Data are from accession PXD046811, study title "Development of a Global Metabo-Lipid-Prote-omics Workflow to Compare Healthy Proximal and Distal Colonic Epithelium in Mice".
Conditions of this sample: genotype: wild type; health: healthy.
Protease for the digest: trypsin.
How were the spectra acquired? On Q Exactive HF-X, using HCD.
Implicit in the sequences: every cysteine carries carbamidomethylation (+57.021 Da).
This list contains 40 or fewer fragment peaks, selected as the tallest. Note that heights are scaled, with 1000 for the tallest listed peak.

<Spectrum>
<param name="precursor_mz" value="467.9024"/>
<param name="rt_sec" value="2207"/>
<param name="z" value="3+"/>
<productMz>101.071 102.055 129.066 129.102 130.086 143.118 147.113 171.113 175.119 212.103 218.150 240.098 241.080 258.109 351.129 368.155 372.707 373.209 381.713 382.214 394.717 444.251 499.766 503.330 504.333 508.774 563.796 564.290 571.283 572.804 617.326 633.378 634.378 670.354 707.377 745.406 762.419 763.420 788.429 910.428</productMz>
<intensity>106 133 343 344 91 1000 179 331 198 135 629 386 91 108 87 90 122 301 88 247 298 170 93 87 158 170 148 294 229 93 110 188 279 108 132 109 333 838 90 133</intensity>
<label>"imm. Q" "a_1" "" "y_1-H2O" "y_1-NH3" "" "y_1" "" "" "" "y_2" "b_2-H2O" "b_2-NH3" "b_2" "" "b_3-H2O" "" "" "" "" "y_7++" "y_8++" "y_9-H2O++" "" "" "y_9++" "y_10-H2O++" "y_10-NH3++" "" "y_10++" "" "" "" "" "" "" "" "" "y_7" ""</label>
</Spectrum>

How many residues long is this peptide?
It contains 12 residues.

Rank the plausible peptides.
EQQEVADRLDAK
Confidence: 0.99